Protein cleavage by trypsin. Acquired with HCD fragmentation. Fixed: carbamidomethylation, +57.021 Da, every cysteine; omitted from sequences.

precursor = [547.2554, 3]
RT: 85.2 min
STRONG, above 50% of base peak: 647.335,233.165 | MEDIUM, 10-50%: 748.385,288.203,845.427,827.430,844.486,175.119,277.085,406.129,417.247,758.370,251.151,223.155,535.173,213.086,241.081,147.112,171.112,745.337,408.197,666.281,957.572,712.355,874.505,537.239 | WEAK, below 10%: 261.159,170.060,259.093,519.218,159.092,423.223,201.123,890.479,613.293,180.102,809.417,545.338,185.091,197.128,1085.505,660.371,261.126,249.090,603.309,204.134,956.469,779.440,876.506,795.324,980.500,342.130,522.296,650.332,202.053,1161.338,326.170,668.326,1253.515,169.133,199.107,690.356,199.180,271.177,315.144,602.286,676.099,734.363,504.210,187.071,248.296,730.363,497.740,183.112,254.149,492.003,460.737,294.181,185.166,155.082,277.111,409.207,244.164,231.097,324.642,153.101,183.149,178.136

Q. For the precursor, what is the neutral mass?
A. The expression (m/z − 1.00728) × 3 evaluates to 1638.744 Da.

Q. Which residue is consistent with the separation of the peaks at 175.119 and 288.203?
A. The interval measures 113.084 and matches leucine or isoleucine (L/I), residue mass 113.084.

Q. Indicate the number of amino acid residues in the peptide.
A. Its length is 13 residues.

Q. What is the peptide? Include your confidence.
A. {"FLM[Oxidation]EEEPTTEEIR": "near certain, 99%"}

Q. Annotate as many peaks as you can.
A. 171.112 (internal PT-CO) | 175.119 (y1) | 199.107 (internal PT) | 213.086 (internal TE-H2O) | 231.097 (internal TE) | 233.165 (a2) | 241.081 (internal EE-H2O) | 249.090 (internal M[Oxidation]E-CO) | 259.093 (internal EE) | 261.126 (internal LM[Oxidation]) | 261.159 (b2) | 271.177 (y2-NH3) | 277.085 (internal M[Oxidation]E) | 288.203 (y2) | 406.129 (internal M[Oxidation]EE) | 408.197 (b3) | 417.247 (y3) | 423.223 (y7++) | 535.173 (internal M[Oxidation]EEE) | 537.239 (b4) | 602.286 (b5-CH4SO) | 647.335 (y5) | 666.281 (b5) | 730.363 (y6-H2O) | 748.385 (y6) | 795.324 (b6) | 827.430 (y7-H2O) | 845.427 (y7) | 956.469 (y8-H2O) | 1085.505 (y9-H2O)